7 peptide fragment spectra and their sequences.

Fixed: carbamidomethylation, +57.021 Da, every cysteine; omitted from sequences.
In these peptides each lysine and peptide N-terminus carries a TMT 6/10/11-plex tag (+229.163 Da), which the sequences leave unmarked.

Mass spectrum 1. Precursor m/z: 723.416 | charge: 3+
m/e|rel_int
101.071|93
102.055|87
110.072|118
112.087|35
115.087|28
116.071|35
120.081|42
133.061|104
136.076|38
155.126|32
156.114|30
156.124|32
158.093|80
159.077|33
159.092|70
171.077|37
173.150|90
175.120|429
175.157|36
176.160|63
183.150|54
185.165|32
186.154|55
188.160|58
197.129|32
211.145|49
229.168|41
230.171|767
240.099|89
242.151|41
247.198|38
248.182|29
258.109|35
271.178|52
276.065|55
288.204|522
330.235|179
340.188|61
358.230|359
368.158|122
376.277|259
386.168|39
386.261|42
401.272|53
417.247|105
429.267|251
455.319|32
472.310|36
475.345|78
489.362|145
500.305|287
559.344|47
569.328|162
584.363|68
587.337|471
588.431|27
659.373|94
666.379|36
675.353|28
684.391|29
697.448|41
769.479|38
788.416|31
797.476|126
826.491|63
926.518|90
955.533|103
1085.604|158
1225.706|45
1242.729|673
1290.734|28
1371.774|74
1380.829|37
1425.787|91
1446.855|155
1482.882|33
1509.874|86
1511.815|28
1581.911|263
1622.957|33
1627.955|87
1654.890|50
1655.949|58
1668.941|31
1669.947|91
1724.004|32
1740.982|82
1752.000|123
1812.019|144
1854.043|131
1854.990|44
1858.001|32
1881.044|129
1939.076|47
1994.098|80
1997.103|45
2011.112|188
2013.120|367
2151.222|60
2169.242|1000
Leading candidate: QAASPLEPKELEELR (confidence 0.99)
Calculated monoisotopic mass: 2167.2254 Da
Share of listed intensity explained: 56%
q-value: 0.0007
Assignments: {"y1": 175.120, "y2": 288.204, "y3": 417.247, "y5": 659.373, "y6": 788.416, "y8": 1242.729, "y9": 1371.774, "y11": 1581.911, "y12": 1668.941, "b1": 358.230, "b2": 429.267, "b3": 500.305, "b4": 587.337, "b5": 684.391, "b6": 797.476, "b7": 926.518, "b9": 1380.829, "b10": 1509.874, "b11": 1622.957, "b12": 1752.000, "b13": 1881.044, "y1-NH3": 158.093, "y2-NH3": 271.178, "y8-NH3": 1225.706, "b4-H2O": 569.328, "b5-H2O": 666.379, "a1": 330.235, "a2": 401.272, "a3": 472.310, "a4": 559.344, "a6": 769.479, "a12": 1724.004, "int AS": 159.077, "int PL-CO": 183.150, "int PL": 211.145, "int PLE": 340.188, "int PK": 455.319, "int EPK": 584.363, "int LEPK": 697.448, "int PKELE": 826.491, "int PKELEE": 955.533, "imm(Q)": 101.071, "imm(E)": 102.055, "imm(R-NH3)": 112.087, "whole tag": 230.171}

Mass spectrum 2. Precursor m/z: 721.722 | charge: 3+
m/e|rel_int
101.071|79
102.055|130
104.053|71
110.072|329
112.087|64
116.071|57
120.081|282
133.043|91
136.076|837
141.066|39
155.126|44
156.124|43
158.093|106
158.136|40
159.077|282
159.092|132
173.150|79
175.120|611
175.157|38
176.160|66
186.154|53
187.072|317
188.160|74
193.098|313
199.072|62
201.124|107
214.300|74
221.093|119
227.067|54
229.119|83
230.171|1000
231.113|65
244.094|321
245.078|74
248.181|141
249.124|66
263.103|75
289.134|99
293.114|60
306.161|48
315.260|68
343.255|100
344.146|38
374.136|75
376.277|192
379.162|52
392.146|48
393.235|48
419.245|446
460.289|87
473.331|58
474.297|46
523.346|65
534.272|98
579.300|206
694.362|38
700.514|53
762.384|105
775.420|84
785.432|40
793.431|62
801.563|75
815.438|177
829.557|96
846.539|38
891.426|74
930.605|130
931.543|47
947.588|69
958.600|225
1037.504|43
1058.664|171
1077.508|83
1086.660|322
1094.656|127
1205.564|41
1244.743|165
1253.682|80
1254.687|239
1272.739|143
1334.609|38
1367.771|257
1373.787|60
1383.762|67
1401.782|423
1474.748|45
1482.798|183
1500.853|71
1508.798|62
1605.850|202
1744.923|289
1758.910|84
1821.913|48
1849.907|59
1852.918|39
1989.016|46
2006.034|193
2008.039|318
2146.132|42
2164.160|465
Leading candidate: LKEEQWEVEDLMR (confidence 0.99)
Calculated monoisotopic mass: 2162.1447 Da
Share of listed intensity explained: 41%
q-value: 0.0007
Assignments: {"y1": 175.120, "y2": 306.161, "y3": 419.245, "y4": 534.272, "y6": 762.384, "y7": 891.426, "y8": 1077.508, "y9": 1205.564, "y10": 1334.609, "b1": 343.255, "b2": 700.514, "b3": 829.557, "b4": 958.600, "b5": 1086.660, "b6": 1272.739, "b7": 1401.782, "b8": 1500.853, "b10": 1744.923, "y1-NH3": 158.093, "y2-NH3": 289.134, "b7-H2O": 1383.762, "a1": 315.260, "a3": 801.563, "a4": 930.605, "a5": 1058.664, "a6": 1244.743, "a7": 1373.787, "int VED": 344.146, "imm(Q)": 101.071, "imm(E)": 102.055, "imm(M)": 104.053, "imm(R-NH3)": 112.087, "imm(W)": 159.092, "whole tag": 230.171}

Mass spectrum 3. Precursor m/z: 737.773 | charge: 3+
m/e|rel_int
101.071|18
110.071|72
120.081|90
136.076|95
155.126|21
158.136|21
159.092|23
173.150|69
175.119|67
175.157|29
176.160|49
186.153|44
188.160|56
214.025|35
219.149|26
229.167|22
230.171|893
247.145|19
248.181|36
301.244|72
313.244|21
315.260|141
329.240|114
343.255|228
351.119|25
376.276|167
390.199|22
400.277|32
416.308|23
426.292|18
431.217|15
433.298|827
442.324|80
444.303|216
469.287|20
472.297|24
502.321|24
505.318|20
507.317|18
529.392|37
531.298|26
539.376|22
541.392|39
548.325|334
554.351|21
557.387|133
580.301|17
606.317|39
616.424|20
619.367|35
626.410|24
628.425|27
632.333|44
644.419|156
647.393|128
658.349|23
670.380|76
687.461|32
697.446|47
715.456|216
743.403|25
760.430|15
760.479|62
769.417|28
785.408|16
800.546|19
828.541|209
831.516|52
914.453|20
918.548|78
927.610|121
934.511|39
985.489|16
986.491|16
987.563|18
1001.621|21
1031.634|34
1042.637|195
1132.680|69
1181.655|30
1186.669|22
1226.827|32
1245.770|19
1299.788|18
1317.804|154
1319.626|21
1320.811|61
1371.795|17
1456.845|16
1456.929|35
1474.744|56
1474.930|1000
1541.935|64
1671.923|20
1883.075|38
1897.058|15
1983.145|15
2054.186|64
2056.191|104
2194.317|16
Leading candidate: VLVSLQKAEDYMK (confidence 0.90)
Calculated monoisotopic mass: 2210.2953 Da
Share of listed intensity explained: 22%
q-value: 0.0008
Assignments: {"y1": 376.276, "y2": 507.317, "y3": 670.380, "y4": 785.408, "y5": 914.453, "y6": 985.489, "y12": 1883.075, "b1": 329.240, "b2": 442.324, "b3": 541.392, "b4": 628.425, "b7": 1226.827, "b10": 1541.935, "a1": 301.244, "imm(Q)": 101.071, "imm(Y)": 136.076, "whole tag": 230.171, "y6+i": 986.491}

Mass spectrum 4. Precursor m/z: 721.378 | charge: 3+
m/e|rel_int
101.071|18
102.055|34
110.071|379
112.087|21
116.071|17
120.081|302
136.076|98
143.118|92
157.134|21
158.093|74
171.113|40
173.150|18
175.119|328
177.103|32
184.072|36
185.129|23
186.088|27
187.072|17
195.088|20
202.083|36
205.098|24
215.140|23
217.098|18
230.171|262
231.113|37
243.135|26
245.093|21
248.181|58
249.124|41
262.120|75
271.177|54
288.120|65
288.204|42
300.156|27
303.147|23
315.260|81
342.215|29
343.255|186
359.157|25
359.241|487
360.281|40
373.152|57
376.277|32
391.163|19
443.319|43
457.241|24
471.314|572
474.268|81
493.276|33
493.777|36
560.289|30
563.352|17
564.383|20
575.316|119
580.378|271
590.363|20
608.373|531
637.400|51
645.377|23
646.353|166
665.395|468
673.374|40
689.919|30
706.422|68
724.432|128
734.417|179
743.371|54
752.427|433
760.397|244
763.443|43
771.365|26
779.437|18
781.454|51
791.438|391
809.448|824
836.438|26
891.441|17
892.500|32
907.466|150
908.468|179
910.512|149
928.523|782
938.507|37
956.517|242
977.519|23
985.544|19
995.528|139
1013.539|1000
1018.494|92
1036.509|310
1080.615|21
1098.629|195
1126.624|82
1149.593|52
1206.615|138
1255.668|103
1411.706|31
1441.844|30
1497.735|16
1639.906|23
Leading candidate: IQHGSGFGIEFNATDALR (confidence 0.99)
Calculated monoisotopic mass: 2161.1119 Da
Share of listed intensity explained: 89%
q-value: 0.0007
Assignments: {"y1": 175.119, "y2": 288.204, "y3": 359.241, "y4": 474.268, "y5": 575.316, "y6": 646.353, "y7": 760.397, "y8": 907.466, "y9": 1036.509, "y10": 1149.593, "y11": 1206.615, "y14": 1497.735, "b1": 343.255, "b2": 471.314, "b3": 608.373, "b4": 665.395, "b5": 752.427, "b6": 809.448, "b7": 956.517, "b8": 1013.539, "b9": 1126.624, "b10": 1255.668, "y1-NH3": 158.093, "y2-NH3": 271.177, "y3-NH3": 342.215, "y4-NH3": 457.241, "y7-NH3": 743.371, "y9-H2O": 1018.494, "b3-H2O": 590.363, "b5-H2O": 734.417, "b6-H2O": 791.438, "b7-H2O": 938.507, "b8-H2O": 995.528, "a1": 315.260, "a2": 443.319, "a3": 580.378, "a4": 637.400, "a5": 724.432, "a6": 781.454, "a7": 928.523, "a8": 985.544, "a9": 1098.629, "int GI-CO": 143.118, "int AL-CO": 157.134, "int GI": 171.113, "int GF-CO": 177.103, "int GSG-H2O": 184.072, "int AL": 185.129, "int NA": 186.088, "int DA": 187.072, "int HG": 195.088, "int GSG": 202.083, "int GF": 205.098, "int IE-CO": 215.140, "int IE": 243.135, "int FN": 262.120, "int ATD": 288.120, "int GIE": 300.156, "int ATDA": 359.157, "int EFN-H2O": 373.152, "int EFN": 391.163, "imm(Q)": 101.071, "imm(E)": 102.055, "imm(H)": 110.071, "imm(R-NH3)": 112.087, "imm(F)": 120.081, "whole tag": 230.171}

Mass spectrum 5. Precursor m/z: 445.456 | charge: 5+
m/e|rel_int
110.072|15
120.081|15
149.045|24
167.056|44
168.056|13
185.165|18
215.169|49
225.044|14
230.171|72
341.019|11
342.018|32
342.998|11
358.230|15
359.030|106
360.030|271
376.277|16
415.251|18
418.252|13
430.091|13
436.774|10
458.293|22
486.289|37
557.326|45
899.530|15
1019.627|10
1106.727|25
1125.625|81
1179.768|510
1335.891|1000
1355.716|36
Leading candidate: AGGAAVVITEPEHTKER (confidence 0.90)
Calculated monoisotopic mass: 2222.2425 Da
Share of listed intensity explained: 14%
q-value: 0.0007
Assignments: {"y5": 899.530, "y7": 1125.625, "y9": 1355.716, "b2": 358.230, "b3": 415.251, "b4": 486.289, "b5": 557.326, "a4": 458.293, "imm(H)": 110.072, "whole tag": 230.171}

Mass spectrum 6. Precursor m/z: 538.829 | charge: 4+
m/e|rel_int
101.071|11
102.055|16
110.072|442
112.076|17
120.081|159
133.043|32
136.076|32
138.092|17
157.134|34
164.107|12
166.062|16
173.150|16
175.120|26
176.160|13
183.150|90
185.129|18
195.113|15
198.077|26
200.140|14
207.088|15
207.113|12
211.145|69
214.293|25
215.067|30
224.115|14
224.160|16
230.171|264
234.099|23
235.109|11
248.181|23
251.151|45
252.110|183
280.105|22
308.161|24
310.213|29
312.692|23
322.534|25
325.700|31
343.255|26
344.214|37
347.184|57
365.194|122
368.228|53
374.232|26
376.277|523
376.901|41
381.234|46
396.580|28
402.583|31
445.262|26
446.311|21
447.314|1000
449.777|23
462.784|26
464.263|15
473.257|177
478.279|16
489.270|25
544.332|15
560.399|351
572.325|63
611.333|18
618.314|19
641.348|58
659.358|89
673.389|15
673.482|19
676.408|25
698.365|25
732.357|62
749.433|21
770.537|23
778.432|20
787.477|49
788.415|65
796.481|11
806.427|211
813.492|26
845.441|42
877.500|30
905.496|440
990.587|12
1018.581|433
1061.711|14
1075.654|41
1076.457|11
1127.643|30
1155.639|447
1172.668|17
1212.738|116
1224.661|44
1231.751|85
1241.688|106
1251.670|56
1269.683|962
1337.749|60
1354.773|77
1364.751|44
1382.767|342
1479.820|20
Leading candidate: NEVSFVIHNLPIIAK (confidence 0.99)
Calculated monoisotopic mass: 2151.2822 Da
Share of listed intensity explained: 82%
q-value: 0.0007
Assignments: {"y1": 376.277, "y2": 447.314, "y2²⁺": 224.160, "y3": 560.399, "y4": 673.482, "y5": 770.537, "b1": 344.214, "b2": 473.257, "b3": 572.325, "b4": 659.358, "b5": 806.427, "b6": 905.496, "b7": 1018.581, "b8": 1155.639, "b9": 1269.683, "b10": 1382.767, "b11": 1479.820, "b4-H2O": 641.348, "b5-H2O": 788.415, "b9-H2O": 1251.670, "b10-H2O": 1364.751, "a2": 445.262, "a3": 544.332, "a5": 778.432, "a6": 877.500, "a7": 990.587, "a8": 1127.643, "a9": 1241.688, "a10": 1354.773, "int IA-CO": 157.134, "int LP-CO": 183.150, "int IA": 185.129, "int SF-CO": 207.113, "int LP": 211.145, "int HN-CO": 224.115, "int SF": 235.109, "int IH": 251.151, "int HN": 252.110, "int IHN": 365.194, "int VIHN": 464.263, "int IHNL": 478.279, "imm(E)": 102.055, "imm(H)": 110.072, "imm(F)": 120.081, "whole tag": 230.171}

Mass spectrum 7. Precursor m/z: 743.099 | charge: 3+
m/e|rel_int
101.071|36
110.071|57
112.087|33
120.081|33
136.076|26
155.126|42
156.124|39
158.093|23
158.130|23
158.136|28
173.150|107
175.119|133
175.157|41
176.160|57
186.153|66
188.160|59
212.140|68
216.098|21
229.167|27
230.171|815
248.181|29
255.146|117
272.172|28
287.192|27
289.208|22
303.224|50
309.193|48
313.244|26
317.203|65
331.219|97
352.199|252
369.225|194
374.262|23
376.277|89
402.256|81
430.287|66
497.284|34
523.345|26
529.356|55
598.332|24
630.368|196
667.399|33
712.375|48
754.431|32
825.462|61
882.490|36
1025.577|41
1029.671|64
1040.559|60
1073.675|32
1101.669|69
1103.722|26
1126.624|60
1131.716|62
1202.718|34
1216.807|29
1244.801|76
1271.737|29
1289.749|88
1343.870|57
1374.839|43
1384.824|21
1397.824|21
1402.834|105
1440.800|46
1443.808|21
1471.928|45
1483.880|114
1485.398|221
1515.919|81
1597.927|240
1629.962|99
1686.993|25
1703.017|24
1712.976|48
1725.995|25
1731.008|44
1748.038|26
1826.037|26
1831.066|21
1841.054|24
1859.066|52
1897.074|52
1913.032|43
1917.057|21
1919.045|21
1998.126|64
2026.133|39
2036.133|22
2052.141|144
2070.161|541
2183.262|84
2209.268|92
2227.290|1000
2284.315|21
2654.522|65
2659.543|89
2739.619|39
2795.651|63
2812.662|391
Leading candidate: TALDNKTSLLNTQPPR (confidence 0.99)
Calculated monoisotopic mass: 2226.2738 Da
Share of listed intensity explained: 54%
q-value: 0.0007
Assignments: {"y1": 175.119, "y2": 272.172, "y3": 369.225, "y4": 497.284, "y5": 598.332, "y6": 712.375, "y7": 825.462, "y9": 1025.577, "y10": 1126.624, "y11": 1483.880, "y12": 1597.927, "y14": 1826.037, "y15": 1897.074, "b1": 331.219, "b2": 402.256, "b4": 630.368, "b6": 1101.669, "b7": 1202.718, "b8": 1289.749, "b9": 1402.834, "b10": 1515.919, "b11": 1629.962, "b12": 1731.008, "b13": 1859.066, "y1-NH3": 158.093, "y2-NH3": 255.146, "y3-NH3": 352.199, "b8-H2O": 1271.737, "b9-H2O": 1384.824, "b13-H2O": 1841.054, "b15-NH3": 2036.133, "a1": 303.224, "a2": 374.262, "a6": 1073.675, "a9": 1374.839, "a12": 1703.017, "a13": 1831.066, "prec": 2227.290, "imm(Q)": 101.071, "imm(R-NH3)": 112.087, "whole tag": 230.171}

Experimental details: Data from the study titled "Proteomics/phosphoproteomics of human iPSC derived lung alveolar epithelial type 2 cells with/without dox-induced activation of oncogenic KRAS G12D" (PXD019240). The sample comes from Homo sapiens. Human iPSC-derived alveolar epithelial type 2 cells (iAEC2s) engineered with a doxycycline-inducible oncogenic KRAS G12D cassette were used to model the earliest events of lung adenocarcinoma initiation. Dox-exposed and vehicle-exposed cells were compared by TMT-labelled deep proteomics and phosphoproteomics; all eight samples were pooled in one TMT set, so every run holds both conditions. The digesting enzyme was trypsin. These spectra were measured on Q Exactive HF-X. Fragment m/z values are singly charged equivalents where a charge could be assigned, and as recorded otherwise.